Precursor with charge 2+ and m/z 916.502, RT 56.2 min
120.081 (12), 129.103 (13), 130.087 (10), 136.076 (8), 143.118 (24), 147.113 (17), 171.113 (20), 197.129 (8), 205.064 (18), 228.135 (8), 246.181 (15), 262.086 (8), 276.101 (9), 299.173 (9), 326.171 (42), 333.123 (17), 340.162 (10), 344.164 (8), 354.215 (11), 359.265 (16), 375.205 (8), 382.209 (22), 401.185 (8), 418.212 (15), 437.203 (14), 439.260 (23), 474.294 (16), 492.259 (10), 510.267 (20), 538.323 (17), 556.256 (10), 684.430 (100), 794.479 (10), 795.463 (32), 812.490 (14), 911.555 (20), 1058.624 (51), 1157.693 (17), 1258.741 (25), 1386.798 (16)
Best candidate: GLAGM(+15.99)GATVFVQPLDLVK (0.99)
Molecular formula: C83H138N20O24S; Explained intensity: 84%; Cleavages seen: 13 of 17; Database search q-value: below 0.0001; Taxon: Mus musculus; Neutral mass: 1830.989 Da; Specificity: one end was not made by the enzyme; Order not shown by the fragments: G1-L2, A3-G4, G6-A7, P13-L14
Peak labels:
| m/z | ion |
|---|---|
| 120.081 | F immonium |
| 129.103 | y1-H2O |
| 130.087 | y1-NH3 |
| 143.118 | a2 |
| 147.113 | y1 |
| 171.113 | b2 |
| 205.064 | int GM(+15.99) |
| 228.135 | int VQ |
| 246.181 | y2 |
| 262.086 | int GM(+15.99)G |
| 276.101 | int AGM(+15.99) |
| 299.173 | b4 |
| 326.171 | int PLD |
| 333.123 | int AGM(+15.99)G |
| 359.265 | y3 |
| 375.205 | int FVQ |
| 382.209 | b5-CH4SO |
| 474.294 | y4 |
| 510.267 | b7-CH4SO |
| 538.323 | int PLDLV |
| 556.256 | b7-H2O |
| 684.430 | y6 |
| 794.479 | y7-H2O |
| 795.463 | y7-NH3 |
| 812.490 | y7 |
| 911.555 | y8 |
| 1058.624 | y9 |
| 1157.693 | y10 |
| 1258.741 | y11 |
| 1386.798 | y13 |

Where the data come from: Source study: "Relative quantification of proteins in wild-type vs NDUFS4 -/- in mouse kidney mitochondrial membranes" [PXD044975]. The sample was prepared from Mus musculus. Recorded for this sample: material: kidney mitochondrial membranes; genotype: wild type; health: healthy; time: age 4-5 weeks. Digestion: trypsin. Mass spectrometer Q Exactive HF, fragmentation HCD.